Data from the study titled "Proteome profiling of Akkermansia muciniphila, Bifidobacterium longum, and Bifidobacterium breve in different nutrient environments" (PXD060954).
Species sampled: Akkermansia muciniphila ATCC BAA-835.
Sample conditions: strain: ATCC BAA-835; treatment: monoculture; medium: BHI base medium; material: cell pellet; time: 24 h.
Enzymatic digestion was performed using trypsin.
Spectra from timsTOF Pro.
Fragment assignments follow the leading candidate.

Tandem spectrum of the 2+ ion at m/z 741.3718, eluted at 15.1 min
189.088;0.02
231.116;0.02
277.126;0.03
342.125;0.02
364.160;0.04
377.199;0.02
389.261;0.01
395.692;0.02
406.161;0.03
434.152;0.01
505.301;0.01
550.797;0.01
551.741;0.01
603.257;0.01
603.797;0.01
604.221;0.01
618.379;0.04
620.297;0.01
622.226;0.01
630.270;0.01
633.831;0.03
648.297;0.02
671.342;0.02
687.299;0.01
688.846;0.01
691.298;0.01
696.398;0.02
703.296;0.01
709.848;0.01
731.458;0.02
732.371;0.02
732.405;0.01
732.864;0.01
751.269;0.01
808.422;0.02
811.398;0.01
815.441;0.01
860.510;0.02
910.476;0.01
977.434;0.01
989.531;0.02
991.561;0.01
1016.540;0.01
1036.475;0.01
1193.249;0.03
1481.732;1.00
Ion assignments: 189.088 -> a2, 377.199 -> y3, 505.301 -> y4, 550.797 -> y9-H2O++, 603.797 -> b10++, 604.221 -> b5-H2O, 618.379 -> y5, 622.226 -> b5, 688.846 -> y11-H2O++, 731.458 -> y6, 732.371 -> p-H2O++, 732.864 -> p-NH3++, 751.269 -> b6, 860.510 -> y7, 977.434 -> b8, 989.531 -> y8
Best candidate: SEFEEELLKTEK 90%
PTMs: none
Chemical formula: C65H104N14O25
Theoretical neutral mass: 1480.7297 Da
Share of listed intensity explained: 16%
Bonds covered: 7 of 11
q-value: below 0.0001
Protein: Sec-independent protein translocase protein TatA (tatA, B2UMD4)
Residues: 50-61
Order not shown by the fragments: S1-E4, E11-K12